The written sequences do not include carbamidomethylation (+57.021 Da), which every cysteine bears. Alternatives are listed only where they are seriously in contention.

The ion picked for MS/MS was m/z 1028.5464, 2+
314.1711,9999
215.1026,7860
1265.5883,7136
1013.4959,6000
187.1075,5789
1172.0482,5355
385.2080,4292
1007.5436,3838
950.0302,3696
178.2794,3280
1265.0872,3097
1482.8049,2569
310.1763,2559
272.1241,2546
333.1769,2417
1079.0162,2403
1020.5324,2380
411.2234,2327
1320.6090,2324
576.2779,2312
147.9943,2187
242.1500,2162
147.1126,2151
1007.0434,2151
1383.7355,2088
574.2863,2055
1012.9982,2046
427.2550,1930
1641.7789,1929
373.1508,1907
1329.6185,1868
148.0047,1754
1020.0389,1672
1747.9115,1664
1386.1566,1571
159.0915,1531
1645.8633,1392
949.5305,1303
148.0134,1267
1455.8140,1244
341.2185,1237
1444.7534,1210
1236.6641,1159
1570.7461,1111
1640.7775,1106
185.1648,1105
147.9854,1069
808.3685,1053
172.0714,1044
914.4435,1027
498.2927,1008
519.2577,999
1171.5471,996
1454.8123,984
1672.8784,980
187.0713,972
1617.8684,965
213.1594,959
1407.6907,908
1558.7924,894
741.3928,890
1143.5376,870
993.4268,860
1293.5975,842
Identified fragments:
  147.1126 y1
  310.1763 y2
  411.2234 y3
  574.2863 y4
  1444.7534 y13
  1558.7924 y14
  949.5305 y17²⁺
  272.1241 b2
  385.2080 b3
  498.2927 b4
  1236.6641 b12
  1383.7355 b13
  1482.8049 b14
  1645.8633 b15
  1454.8123 a14
  1617.8684 a15
  1020.0389 parent-NH3²⁺
  341.2185 int(ILN)
  1020.5324 parent-NH3²⁺ iso1
  1455.8140 a14 iso1
Putative peptide: (carb)-DLILNPRSVAGGFVYTYK
Chance of being right: 75%
Measured neutral mass: 2055.078 Da

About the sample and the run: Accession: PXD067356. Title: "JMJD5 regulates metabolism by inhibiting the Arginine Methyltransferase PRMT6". Organisms in this study: Homo sapiens and Mus musculus. Sample conditions: genotype: JMJD5 catalytically dead mutant. Cleaved with trypsin. Fragmentation was carried out by HCD, with Orbitrap Fusion Lumos as the instrument.